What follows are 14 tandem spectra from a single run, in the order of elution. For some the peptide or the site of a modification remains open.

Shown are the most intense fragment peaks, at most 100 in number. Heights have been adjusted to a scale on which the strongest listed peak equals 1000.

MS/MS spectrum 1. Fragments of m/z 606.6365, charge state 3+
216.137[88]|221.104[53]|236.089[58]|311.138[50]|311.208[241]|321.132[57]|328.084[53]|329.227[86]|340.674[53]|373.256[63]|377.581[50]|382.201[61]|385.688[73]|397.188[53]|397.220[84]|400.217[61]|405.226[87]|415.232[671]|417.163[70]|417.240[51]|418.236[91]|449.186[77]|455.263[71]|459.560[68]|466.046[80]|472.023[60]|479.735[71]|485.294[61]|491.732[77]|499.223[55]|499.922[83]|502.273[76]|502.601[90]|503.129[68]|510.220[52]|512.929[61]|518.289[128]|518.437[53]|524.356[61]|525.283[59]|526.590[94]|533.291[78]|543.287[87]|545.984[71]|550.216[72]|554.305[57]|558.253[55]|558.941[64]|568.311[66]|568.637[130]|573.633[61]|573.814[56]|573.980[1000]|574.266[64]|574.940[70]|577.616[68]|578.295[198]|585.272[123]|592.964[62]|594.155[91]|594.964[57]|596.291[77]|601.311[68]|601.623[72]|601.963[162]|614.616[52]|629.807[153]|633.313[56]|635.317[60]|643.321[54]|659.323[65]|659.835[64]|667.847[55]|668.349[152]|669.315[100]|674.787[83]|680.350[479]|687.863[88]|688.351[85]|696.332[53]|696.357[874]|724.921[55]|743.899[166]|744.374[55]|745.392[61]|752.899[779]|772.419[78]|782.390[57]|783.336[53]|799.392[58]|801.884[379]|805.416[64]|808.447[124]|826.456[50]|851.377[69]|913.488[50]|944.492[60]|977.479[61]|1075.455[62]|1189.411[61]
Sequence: SKIGS[+79.9663]TENLKHQPGGGK
Reliability: more likely than not
Also possible: SKIGST[+79.9663]ENLKHQPGGGK (less likely)
The doubt is over which residue is modified.
Marked peaks under the best match:
  415.232 y5
  543.287 y6
  680.350 y7
  340.674 y7(2+)
  808.447 y8
  518.289 y10(2+)
  801.884 y15(2+)
  216.137 b2
  783.336 b7
  449.186 b8(2+)
  573.814 y11-H2O(2+)
  667.847 y13-H3PO4(2+)
  696.357 y14-H3PO4(2+)
  752.899 y15-H3PO4(2+)
  311.208 b3-H2O
  455.263 b5-H3PO4
  799.392 b8-H3PO4
  629.807 b11-NH3(2+)
  573.980 prec-H3PO4(3+)

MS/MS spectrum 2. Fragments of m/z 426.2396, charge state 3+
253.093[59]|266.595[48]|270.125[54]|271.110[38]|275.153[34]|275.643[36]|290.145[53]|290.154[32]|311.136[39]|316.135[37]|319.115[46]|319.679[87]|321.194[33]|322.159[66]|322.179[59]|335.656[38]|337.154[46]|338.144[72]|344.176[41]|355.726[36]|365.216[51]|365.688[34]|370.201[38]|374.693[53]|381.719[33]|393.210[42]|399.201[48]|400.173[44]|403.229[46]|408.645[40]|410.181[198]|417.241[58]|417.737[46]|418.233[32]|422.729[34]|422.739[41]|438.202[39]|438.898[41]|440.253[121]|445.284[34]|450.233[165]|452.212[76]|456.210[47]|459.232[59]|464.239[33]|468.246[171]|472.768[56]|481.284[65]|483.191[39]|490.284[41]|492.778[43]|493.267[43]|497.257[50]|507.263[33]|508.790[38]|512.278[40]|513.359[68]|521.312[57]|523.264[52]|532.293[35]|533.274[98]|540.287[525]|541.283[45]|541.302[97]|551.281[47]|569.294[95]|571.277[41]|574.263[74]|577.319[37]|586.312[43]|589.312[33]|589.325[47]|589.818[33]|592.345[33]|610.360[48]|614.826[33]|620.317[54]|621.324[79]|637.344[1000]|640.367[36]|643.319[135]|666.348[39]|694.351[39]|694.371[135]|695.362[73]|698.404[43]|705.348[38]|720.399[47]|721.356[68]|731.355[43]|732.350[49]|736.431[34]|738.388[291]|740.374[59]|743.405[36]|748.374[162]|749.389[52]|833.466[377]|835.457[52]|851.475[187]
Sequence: not identified

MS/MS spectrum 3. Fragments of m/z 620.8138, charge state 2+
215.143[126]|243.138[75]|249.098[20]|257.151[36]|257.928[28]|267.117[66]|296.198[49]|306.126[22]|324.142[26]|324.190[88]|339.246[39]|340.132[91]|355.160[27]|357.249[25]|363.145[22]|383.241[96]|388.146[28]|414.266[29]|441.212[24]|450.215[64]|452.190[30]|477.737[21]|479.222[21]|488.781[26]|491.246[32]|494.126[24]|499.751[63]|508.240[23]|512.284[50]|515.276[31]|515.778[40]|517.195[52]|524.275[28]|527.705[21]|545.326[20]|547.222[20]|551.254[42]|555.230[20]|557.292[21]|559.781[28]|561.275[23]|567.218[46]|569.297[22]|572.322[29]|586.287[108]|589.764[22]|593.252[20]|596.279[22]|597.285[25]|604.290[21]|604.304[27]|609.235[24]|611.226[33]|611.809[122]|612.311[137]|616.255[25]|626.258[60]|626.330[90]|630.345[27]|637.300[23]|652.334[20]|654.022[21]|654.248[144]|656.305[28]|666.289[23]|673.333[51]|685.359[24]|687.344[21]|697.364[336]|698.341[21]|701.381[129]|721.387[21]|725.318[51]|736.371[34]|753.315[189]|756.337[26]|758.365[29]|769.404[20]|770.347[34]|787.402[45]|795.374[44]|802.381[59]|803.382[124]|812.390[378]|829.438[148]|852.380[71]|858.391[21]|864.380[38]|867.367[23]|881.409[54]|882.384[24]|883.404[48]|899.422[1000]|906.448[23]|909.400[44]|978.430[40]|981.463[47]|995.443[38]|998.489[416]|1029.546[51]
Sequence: ELVSDANQ[+0.9840]HVK
Reliability: highly likely
Also possible: ELVSDAN[+0.9840]QHVK (less likely)
The doubt is over which residue is modified.
Marked peaks under the best match:
  383.241 y3
  512.284 y4
  626.330 y5
  697.364 y6
  812.390 y7
  899.422 y8
  450.215 y8(2+)
  998.489 y9
  499.751 y9(2+)
  243.138 b2
  858.391 b8
  995.443 b9
  881.409 y8-H2O
  441.212 y8-H2O(2+)
  981.463 y9-NH3
  324.190 b3-H2O
  597.285 b6-H2O
  611.809 prec-H2O(2+)
  388.146 int(SDAN)
  452.190 int(ANQ[+0.9840]H)
  612.311 prec-H2O(2+) iso1

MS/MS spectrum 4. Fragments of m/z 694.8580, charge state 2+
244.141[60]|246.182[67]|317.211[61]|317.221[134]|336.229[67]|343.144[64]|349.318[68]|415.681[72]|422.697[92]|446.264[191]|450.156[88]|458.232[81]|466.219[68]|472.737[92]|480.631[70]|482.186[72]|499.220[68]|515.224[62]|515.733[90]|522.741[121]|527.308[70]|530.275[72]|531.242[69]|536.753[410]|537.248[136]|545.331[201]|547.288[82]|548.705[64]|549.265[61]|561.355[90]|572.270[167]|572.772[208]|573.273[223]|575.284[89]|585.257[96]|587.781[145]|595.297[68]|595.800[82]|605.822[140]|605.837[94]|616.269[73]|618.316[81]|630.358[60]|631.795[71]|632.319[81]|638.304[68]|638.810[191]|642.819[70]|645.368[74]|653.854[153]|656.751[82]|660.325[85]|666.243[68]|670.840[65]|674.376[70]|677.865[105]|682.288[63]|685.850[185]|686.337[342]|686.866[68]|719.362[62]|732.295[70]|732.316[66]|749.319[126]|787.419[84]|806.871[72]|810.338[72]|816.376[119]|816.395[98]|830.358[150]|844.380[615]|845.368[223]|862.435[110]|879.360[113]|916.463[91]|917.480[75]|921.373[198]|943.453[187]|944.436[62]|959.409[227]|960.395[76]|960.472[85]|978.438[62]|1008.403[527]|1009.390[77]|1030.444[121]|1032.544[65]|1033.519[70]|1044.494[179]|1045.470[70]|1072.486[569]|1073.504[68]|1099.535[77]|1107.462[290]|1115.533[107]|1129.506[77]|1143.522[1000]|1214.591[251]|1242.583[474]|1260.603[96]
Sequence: ISENRDEVEAVK
Reliability: almost certain
Also possible: n/a
Marked peaks:
  246.182 y2
  317.221 y3
  446.264 y4
  545.331 y5
  674.376 y6
  530.275 y9(2+)
  638.304 y11(2+)
  844.380 b7
  422.697 b7(2+)
  943.453 b8
  1072.486 b9
  536.753 b9(2+)
  1143.522 b10
  572.270 b10(2+)
  1242.583 b11
  1044.494 a9
  1115.533 a10
  685.850 prec-H2O(2+)
  686.337 prec-NH3(2+)
  515.224 int(ENRD)
  572.772 b10(2+) iso1
  573.273 b10(2+) iso2

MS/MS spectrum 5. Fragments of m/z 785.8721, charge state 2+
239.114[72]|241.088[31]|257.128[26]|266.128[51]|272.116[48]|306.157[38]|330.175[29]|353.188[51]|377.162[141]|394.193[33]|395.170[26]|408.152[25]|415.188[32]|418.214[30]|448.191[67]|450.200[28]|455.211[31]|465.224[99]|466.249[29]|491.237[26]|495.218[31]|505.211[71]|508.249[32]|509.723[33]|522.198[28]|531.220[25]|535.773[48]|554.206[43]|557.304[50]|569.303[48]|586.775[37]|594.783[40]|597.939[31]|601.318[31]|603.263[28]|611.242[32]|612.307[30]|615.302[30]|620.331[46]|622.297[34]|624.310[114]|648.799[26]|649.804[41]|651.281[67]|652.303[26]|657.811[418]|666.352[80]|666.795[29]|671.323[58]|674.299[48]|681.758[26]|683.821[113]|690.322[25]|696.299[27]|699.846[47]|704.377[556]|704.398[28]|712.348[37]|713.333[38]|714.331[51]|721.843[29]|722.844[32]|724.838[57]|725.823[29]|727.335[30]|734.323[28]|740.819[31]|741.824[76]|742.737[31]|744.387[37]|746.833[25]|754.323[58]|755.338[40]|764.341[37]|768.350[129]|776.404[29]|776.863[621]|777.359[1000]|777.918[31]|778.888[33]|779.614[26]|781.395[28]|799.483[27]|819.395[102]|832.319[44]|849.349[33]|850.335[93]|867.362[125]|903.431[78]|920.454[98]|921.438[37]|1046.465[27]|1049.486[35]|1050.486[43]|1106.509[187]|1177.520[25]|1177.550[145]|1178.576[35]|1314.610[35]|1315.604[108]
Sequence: QQHAGETDPVTTMR
Reliability: almost certain
Also possible: n/a
Marked peaks:
  306.157 y2
  508.249 y4
  704.377 y6
  819.395 y7
  920.454 y8
  1049.486 y9
  1106.509 y10
  1177.550 y11
  1314.610 y12
  657.811 y12(2+)
  721.843 y13(2+)
  257.128 b2
  465.224 b4
  651.281 b6
  867.362 b8
  491.237 y4-NH3
  903.431 y8-NH3
  648.799 y12-H2O(2+)
  713.333 y13-NH3(2+)
  239.114 b2-H2O
  377.162 b3-NH3
  448.191 b4-NH3
  505.211 b5-NH3
  734.323 b7-H2O
  849.349 b8-H2O
  850.335 b8-NH3
  1046.465 b10-NH3
  776.863 prec-H2O(2+)
  777.359 prec-NH3(2+)
  395.170 int(HAGE)
  1050.486 y9 iso1

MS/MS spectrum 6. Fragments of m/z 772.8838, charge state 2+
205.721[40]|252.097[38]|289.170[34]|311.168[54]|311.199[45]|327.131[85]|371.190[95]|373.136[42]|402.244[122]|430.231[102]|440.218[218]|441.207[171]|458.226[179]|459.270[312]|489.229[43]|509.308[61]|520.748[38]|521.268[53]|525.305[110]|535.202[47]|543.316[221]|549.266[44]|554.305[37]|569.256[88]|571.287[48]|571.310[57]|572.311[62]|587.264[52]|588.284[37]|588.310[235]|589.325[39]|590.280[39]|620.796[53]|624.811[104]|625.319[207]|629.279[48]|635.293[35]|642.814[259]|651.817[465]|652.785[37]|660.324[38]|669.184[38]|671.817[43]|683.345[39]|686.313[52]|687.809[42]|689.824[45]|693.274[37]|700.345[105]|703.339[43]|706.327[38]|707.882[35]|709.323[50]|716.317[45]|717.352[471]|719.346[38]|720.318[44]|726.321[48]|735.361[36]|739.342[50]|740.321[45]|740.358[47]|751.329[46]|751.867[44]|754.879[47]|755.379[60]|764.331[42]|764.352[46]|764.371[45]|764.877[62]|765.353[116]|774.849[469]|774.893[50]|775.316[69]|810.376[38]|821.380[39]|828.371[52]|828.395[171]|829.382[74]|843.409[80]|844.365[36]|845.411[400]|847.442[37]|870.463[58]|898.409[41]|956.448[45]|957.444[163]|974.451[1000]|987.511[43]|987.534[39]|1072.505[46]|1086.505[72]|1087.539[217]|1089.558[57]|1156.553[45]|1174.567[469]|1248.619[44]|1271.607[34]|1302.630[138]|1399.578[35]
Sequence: IEQSIEQEEGLNR
Reliability: almost certain
Also possible: n/a
Marked peaks:
  402.244 y3
  459.270 y4
  588.310 y5
  717.352 y6
  845.411 y7
  974.451 y8
  1087.539 y9
  1174.567 y10
  1302.630 y11
  651.817 y11(2+)
  371.190 b3
  458.226 b4
  571.310 b5
  700.345 b6
  828.395 b7
  957.444 b8
  1086.505 b9
  571.287 y5-NH3
  956.448 y8-H2O
  1156.553 y10-H2O
  642.814 y11-H2O(2+)
  440.218 b4-H2O
  430.231 a4
  543.316 a5
  764.371 prec-NH3(2+)
  764.877 prec-NH3(2+) iso1

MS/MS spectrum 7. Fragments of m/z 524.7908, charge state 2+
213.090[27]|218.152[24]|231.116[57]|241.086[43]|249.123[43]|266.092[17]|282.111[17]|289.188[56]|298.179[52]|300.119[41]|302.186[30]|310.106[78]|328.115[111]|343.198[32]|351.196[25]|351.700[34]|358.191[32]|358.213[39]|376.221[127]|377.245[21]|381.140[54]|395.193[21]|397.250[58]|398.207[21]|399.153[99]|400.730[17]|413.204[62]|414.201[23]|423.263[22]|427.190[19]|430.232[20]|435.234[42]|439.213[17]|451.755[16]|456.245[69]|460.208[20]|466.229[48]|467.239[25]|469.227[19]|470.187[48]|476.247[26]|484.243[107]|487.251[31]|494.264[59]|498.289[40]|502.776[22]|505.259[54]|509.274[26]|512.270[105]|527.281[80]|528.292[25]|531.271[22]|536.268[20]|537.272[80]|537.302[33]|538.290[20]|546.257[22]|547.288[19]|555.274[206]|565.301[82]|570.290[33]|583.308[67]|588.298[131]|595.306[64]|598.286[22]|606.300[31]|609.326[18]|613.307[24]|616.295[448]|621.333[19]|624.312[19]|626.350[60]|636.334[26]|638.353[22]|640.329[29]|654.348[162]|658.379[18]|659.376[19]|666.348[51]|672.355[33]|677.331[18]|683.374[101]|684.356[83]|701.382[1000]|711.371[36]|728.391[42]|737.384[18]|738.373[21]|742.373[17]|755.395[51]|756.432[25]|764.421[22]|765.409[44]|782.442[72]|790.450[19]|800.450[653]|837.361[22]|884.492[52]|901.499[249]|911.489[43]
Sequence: FTVLT[-18.0106]ESAAK
Reliability: highly likely
Also possible: n/a
Marked peaks:
  218.152 y2
  289.188 y3
  376.221 y4
  505.259 y5
  588.298 y6
  701.382 y7
  351.196 y7(2+)
  800.450 y8
  400.730 y8(2+)
  901.499 y9
  249.123 b2
  358.213 y4-H2O
  487.251 y5-H2O
  570.290 y6-H2O
  683.374 y7-H2O
  684.356 y7-NH3
  782.442 y8-H2O
  231.116 b2-H2O
  742.373 b7-H2O
  282.111 int(T[-18.0106]ES-H2O)
  300.119 int(T[-18.0106]ES)
  413.204 int(LT[-18.0106]ES)

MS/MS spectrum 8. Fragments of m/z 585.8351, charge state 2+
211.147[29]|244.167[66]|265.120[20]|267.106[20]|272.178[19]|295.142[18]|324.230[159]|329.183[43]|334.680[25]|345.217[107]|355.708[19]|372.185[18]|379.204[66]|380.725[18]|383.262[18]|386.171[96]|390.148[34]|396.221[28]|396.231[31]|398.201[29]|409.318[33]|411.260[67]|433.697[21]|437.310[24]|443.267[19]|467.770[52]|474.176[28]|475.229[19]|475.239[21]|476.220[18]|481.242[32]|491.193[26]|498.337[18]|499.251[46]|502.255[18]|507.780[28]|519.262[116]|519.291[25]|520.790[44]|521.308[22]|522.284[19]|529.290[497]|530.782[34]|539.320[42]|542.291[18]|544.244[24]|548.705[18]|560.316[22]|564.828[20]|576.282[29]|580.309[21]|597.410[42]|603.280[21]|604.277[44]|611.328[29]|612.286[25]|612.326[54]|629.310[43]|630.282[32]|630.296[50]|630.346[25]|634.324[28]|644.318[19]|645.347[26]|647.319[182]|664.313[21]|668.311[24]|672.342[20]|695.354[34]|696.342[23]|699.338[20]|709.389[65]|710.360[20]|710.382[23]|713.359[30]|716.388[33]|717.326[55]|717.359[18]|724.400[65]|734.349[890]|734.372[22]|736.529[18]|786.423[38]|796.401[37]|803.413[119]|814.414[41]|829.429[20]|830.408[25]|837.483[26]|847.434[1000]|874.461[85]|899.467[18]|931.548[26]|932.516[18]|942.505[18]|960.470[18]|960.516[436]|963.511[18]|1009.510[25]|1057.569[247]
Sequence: IPLISQC[+71.0371]TPK
Reliability: almost certain
Also possible: n/a
Marked peaks:
  244.167 y2
  345.217 y3
  519.262 y4
  647.319 y5
  734.349 y6
  847.434 y7
  960.516 y8
  1057.569 y9
  529.290 y9(2+)
  211.147 b2
  324.230 b3
  437.310 b4
  629.310 y5-H2O
  630.296 y5-NH3
  717.326 y6-NH3
  829.429 y7-H2O
  830.408 y7-NH3
  942.505 y8-H2O
  409.318 a4
  329.183 int(ISQ)
  411.260 int(PLIS)
  491.193 int(SQC[+71.0371]T)
  539.320 int(PLISQ)

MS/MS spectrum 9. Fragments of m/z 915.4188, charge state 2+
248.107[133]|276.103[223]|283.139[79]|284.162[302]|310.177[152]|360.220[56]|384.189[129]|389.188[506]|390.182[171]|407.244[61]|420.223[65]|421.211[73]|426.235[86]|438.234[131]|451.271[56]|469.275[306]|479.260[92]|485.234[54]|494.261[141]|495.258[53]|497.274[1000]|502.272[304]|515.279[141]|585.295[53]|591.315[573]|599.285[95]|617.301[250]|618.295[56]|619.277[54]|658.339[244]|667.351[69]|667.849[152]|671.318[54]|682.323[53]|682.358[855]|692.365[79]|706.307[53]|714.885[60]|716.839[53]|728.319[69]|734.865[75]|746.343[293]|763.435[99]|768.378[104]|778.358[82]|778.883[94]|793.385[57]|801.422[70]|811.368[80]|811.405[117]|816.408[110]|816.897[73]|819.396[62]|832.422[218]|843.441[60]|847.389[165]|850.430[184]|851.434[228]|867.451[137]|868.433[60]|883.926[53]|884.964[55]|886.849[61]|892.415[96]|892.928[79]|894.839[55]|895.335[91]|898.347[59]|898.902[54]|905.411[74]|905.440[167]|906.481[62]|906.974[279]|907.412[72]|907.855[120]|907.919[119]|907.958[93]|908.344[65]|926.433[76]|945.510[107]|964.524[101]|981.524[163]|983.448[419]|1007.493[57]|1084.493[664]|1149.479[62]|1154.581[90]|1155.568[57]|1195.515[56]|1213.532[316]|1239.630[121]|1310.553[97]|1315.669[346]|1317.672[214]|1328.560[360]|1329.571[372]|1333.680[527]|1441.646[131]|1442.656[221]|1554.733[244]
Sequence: TC[+71.0371]LLN[+0.9840]ETGDEPFQYK
Reliability: almost certain
Also possible: n/a
Marked peaks:
  310.177 y2
  438.234 y3
  585.295 y4
  682.358 y5
  811.405 y6
  926.433 y7
  983.448 y8
  1084.493 y9
  1213.532 y10
  1328.560 y11
  1441.646 y12
  1554.733 y13
  276.103 b2
  389.188 b3
  502.272 b4
  617.301 b5
  746.343 b6
  847.389 b7
  420.223 y3-H2O
  421.211 y3-NH3
  793.385 y6-H2O
  1195.515 y10-H2O
  1310.553 y11-H2O
  599.285 b5-H2O
  728.319 b6-H2O
  248.107 a2
  819.396 a7
  1329.571 y11 iso1
  1442.656 y12 iso1

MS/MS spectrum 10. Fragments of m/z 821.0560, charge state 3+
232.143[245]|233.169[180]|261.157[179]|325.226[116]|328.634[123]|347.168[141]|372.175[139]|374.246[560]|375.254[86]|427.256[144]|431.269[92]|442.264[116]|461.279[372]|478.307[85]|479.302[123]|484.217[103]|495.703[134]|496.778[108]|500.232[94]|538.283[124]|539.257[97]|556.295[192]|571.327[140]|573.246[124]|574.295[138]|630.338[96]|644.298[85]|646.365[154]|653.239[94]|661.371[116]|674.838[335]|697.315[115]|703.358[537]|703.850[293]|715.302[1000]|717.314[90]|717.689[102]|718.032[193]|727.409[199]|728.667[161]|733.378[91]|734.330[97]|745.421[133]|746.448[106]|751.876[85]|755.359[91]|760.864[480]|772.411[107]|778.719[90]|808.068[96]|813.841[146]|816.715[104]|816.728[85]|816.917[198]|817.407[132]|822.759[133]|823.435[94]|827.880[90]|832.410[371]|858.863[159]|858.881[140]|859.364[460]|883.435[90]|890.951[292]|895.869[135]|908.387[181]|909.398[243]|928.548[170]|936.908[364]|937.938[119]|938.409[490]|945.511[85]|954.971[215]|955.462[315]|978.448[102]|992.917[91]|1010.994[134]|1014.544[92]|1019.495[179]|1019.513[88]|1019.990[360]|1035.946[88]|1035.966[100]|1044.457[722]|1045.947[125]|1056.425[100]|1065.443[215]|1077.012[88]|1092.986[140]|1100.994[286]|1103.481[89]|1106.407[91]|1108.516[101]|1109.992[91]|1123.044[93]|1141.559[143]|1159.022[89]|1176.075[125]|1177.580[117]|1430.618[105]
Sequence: FLLSQGVC[+71.0371]IPVQDC[+71.0371]GC[+71.0371]THN[+0.9840]GR
Reliability: almost certain
Also possible: n/a
Marked peaks:
  232.143 y2
  347.168 y3
  484.217 y4
  495.703 y8(2+)
  715.302 y12(2+)
  858.863 y14(2+)
  908.387 y15(2+)
  936.908 y16(2+)
  1044.457 y18(2+)
  1100.994 y19(2+)
  261.157 b2
  374.246 b3
  461.279 b4
  646.365 b6
  745.421 b7
  1035.946 y18-NH3(2+)
  571.327 b5-H2O
  727.409 b7-H2O
  1014.544 b9-H2O
  233.169 a2
  442.264 int(LLSQ)

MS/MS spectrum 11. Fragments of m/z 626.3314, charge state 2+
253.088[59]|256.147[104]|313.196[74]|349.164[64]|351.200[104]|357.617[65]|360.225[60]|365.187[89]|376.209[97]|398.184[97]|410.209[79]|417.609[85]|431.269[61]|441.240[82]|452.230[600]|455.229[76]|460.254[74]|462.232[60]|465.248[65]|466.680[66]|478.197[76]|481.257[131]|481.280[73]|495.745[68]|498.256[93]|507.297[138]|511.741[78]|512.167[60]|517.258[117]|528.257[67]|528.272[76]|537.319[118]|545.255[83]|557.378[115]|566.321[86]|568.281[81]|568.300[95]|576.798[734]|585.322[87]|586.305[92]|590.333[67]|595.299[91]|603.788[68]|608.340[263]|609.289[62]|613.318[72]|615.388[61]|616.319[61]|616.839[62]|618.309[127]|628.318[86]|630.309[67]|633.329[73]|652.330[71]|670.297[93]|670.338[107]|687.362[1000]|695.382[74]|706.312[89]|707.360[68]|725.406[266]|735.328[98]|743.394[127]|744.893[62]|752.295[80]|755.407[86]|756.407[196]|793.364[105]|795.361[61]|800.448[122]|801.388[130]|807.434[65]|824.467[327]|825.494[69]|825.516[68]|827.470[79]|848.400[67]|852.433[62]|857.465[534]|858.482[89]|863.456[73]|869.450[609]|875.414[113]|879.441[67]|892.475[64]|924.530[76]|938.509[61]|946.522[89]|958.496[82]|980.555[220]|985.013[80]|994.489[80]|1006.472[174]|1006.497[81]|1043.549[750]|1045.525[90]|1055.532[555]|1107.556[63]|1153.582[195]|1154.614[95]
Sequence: VPWNFTFNVK
Reliability: almost certain
Also possible: n/a
Marked peaks:
  360.225 y3
  507.297 y4
  608.340 y5
  755.407 y6
  869.450 y7
  1055.532 y8
  528.272 y8(2+)
  576.798 y9(2+)
  1006.472 b8
  590.333 y5-H2O
  852.433 y7-NH3
  568.281 y9-NH3(2+)
  875.414 b7-NH3
  398.184 int(PWN)
  462.232 int(TFNV)
  545.255 int(PWNF)
  793.364 int(PWNFTF)

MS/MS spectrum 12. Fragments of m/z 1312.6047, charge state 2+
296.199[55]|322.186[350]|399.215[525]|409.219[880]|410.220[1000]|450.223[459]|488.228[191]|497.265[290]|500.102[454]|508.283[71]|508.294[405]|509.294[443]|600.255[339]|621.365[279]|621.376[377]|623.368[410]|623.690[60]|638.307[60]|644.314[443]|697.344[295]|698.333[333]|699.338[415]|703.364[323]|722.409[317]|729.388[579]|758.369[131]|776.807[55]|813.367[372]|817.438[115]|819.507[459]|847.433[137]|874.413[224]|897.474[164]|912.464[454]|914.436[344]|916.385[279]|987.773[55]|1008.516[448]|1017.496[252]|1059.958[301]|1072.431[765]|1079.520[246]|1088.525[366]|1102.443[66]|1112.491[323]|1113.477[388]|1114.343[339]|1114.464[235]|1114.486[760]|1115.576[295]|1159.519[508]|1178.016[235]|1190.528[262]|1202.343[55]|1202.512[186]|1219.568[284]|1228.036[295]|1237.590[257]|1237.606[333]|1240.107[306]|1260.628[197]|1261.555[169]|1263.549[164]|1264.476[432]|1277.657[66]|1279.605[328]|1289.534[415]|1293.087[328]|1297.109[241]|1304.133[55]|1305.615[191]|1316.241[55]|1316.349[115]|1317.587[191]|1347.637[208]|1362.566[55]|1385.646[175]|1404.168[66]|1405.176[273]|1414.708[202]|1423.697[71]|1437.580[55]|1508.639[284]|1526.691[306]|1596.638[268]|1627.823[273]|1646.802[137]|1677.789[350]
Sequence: LGVEPSDDDC[+71.0371]VSVQHVC[+47.9847]TIVSFR
Reliability: highly likely
Also possible: n/a
Marked peaks:
  322.186 y2
  409.219 y3
  508.283 y4
  621.376 y5
  722.409 y6
  1237.606 y10
  1423.697 y12
  1113.477 y19(2+)
  1178.016 y20(2+)
  698.333 b7
  813.367 b8
  1102.443 b10
  1219.568 y10-H2O

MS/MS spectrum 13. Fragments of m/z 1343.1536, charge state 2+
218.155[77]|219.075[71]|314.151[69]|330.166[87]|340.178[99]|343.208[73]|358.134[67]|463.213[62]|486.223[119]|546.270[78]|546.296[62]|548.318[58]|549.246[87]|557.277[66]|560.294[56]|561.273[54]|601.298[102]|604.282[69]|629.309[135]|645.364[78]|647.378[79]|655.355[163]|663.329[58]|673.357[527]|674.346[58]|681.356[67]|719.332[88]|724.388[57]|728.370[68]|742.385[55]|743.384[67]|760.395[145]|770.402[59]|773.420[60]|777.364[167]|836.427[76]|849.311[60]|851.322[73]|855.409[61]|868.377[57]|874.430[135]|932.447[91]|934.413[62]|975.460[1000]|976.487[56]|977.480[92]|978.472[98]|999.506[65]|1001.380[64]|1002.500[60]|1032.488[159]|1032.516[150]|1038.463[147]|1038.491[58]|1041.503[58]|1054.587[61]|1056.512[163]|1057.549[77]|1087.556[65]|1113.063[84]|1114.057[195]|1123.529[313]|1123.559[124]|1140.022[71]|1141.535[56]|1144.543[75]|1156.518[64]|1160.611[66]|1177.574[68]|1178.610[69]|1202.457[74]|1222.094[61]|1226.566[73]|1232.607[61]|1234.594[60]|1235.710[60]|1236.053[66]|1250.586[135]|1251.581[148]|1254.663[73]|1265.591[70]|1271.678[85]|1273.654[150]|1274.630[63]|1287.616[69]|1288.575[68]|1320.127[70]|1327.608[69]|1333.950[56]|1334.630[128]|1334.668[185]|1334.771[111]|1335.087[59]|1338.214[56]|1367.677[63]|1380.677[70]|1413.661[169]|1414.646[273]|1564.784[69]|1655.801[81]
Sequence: LMSELVSN[+0.9840]GVQIYQFPTDDDTIAK
Reliability: less likely
Also possible: LMSELVSNGVQIYQ[+0.9840]FPTDDDTIAK (less likely); LMSELVSNGVQ[+0.9840]IYQFPTDDDTIAK (less likely)
The doubt is over which residue is modified.
Marked peaks under the best match:
  777.364 y7
  975.460 y9
  1250.586 y11
  1413.661 y12
  1056.512 y19(2+)
  1113.063 y20(2+)
  1177.574 y21(2+)
  673.357 b6
  760.395 b7
  932.447 b9
  314.151 b3-H2O
  655.355 b6-H2O
  742.385 b7-H2O
  1141.535 b11-H2O
  1254.663 b12-H2O
  645.364 a6
  1334.630 prec-NH3(2+)
  330.166 int(SEL)
  1251.581 y11 iso1

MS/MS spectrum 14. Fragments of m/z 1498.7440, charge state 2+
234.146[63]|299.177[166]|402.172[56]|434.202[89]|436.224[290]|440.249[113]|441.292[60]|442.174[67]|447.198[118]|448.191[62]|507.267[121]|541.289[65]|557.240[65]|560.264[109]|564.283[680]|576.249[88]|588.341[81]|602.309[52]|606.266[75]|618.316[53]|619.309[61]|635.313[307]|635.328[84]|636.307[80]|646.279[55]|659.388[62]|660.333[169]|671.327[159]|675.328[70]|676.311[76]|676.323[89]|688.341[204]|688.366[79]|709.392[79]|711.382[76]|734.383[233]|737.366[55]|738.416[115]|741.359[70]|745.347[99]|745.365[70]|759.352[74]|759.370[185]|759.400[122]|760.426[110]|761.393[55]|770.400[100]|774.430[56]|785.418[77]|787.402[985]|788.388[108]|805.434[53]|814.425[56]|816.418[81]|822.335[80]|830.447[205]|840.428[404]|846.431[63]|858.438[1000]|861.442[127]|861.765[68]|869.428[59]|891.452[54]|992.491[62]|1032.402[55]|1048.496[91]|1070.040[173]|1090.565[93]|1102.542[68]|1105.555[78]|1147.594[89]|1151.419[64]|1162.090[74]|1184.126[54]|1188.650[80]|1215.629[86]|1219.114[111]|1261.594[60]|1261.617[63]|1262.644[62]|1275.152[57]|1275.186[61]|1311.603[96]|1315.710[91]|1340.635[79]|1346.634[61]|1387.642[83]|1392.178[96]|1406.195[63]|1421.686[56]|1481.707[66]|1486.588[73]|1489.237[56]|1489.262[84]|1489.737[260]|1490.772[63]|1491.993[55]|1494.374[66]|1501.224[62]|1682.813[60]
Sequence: VSMELGGLAPFIVFDSAN[+0.9840]VDQAVAGAMASK
Reliability: less likely
Also possible: n/a
Marked peaks:
  234.146 y2
  436.224 y4
  507.267 y5
  564.283 y6
  635.313 y7
  734.383 y8
  805.434 y9
  1048.496 y11
  1147.594 y12
  1070.040 y21(2+)
  1105.555 y22(2+)
  1162.090 y23(2+)
  1219.114 y25(2+)
  447.198 b4
  560.264 b5
  787.402 b8
  858.438 b9
  1102.542 b11
  1215.629 b12
  788.388 y9-NH3
  759.352 y16-H2O(2+)
  840.428 b9-H2O
  830.447 a9
  1489.737 prec-H2O(2+)

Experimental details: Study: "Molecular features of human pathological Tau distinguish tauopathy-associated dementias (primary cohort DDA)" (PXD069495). Source organism: Homo sapiens. Sample conditions: material: cerebral cortex; clinical group: Alzheimer disease; extract: sarkosyl-insoluble fraction. Cleavage enzyme: trypsin. Which instrument? timsTOF Pro.